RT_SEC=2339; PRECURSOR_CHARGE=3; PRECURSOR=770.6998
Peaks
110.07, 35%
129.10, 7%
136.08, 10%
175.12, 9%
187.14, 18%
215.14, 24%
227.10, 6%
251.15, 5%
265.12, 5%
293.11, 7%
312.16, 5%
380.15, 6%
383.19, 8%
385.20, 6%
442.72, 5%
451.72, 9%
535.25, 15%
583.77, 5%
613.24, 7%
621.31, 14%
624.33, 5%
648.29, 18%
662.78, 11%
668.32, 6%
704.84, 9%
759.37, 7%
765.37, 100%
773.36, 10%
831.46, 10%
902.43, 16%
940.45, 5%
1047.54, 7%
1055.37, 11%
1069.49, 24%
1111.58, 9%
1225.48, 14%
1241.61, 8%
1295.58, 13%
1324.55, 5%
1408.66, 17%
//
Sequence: NNRPHASYEPELHPAVC[Carbamidomethyl]YR, 0.99
Mods: carbamidomethylation on C17
Chemical formula: C100H148N32O30S
Protein's organism: Homo sapiens
Precursor neutral mass: 2309.078 Da
Residues the ladder does not order: N1-R3, P4-E9, A15-Y18
Labelled peaks: 175.12 y1 +R | 668.32 y5 | 765.37 y6 +P | 383.19 y6^2 | 902.43 y7 +H | 451.72 y7^2 | 1241.61 y10 +PEL | 621.31 y10^2 | 385.20 b3 +NNR | 1069.49 b9 | 535.25 b9^2 | 583.77 b10^2 +P | 1295.58 b11 +E | 648.29 b11^2 | 1408.66 b12 +L | 704.84 b12^2 | 773.36 b13^2 +H | 759.37 b7-H2O | 227.10 EP internal | 251.15 LH internal | 265.12 YE-CO internal | 293.11 YE internal | 380.15 SYE internal | 110.07 immonium H | 136.08 immonium Y

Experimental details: Taxonomy: Homo sapiens. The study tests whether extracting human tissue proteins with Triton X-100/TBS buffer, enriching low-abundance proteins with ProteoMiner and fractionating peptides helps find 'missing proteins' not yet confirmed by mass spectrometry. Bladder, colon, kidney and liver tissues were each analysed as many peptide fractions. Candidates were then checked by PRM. Sample details: material: bladder tissue; method: LC-MS/MS, Q Exactive HF. Digestion was done with trypsin. The method of fragmentation was HCD.